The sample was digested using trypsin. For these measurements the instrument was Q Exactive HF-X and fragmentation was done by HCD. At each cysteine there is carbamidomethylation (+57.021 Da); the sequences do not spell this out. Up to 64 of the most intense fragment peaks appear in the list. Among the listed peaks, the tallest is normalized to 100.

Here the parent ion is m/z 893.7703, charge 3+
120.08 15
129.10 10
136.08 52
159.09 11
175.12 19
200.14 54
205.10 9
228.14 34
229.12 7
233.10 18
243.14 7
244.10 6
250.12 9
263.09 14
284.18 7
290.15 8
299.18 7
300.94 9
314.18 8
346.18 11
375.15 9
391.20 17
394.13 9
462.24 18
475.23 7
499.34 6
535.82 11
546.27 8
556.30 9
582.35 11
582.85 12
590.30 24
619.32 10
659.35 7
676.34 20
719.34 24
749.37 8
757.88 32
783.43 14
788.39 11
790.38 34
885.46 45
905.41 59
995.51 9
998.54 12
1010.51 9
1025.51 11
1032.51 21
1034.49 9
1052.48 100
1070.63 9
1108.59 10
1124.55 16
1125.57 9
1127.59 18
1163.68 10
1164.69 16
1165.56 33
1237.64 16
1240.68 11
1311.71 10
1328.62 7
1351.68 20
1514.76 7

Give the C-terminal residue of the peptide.
Arginine, i.e. R.

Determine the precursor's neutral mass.
Take the m/z, subtract 1.00728, multiply what remains by 3, and you get 2678.289 Da.

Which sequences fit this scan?
NIATVHFPDIENYLFDAEQATDR, 99%

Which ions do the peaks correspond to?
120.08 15 immonium F
129.10 10 unknown
136.08 52 immonium Y
159.09 11 unknown
175.12 19 y1
200.14 54 a2
205.10 9 unknown
228.14 34 b2
229.12 7 internal DI
233.10 18 unknown
243.14 7 internal IE
244.10 6 internal EN
250.12 9 unknown
263.09 14 unknown
284.18 7 unknown
290.15 8 y2
299.18 7 b3
300.94 9 unknown
314.18 8 unknown
346.18 11 unknown
375.15 9 unknown
391.20 17 y3
394.13 9 unknown
462.24 18 y4
475.23 7 unknown
499.34 6 unknown
535.82 11 unknown
546.27 8 unknown
556.30 9 unknown
582.35 11 unknown
582.85 12 unknown
590.30 24 y5
619.32 10 b11^2
659.35 7 unknown
676.34 20 b12^2
719.34 24 y6
749.37 8 b13-NH3^2
757.88 32 b13^2
783.43 14 b7
788.39 11 unknown
790.38 34 y7
885.46 45 unknown
905.41 59 y8
995.51 9 b9
998.54 12 unknown
1010.51 9 unknown
1025.51 11 unknown
1032.51 21 unknown
1034.49 9 unknown
1052.48 100 y9
1070.63 9 unknown
1108.59 10 b10
1124.55 16 unknown
1125.57 9 unknown
1127.59 18 unknown
1163.68 10 unknown
1164.69 16 unknown
1165.56 33 y10
1237.64 16 b11
1240.68 11 unknown
1311.71 10 unknown
1328.62 7 y11
1351.68 20 b12
1514.76 7 b13
Looks chimeric with: TMLEALEIPFEIDHK/2 at m/z 893.47, with b2 233.10, y2 284.18, b3 346.18, b4 475.23, b5 546.27, b6 659.35, b7 788.39, y7 885.46, y8 998.54, y9 1127.59, y10 1240.68, y11 1311.71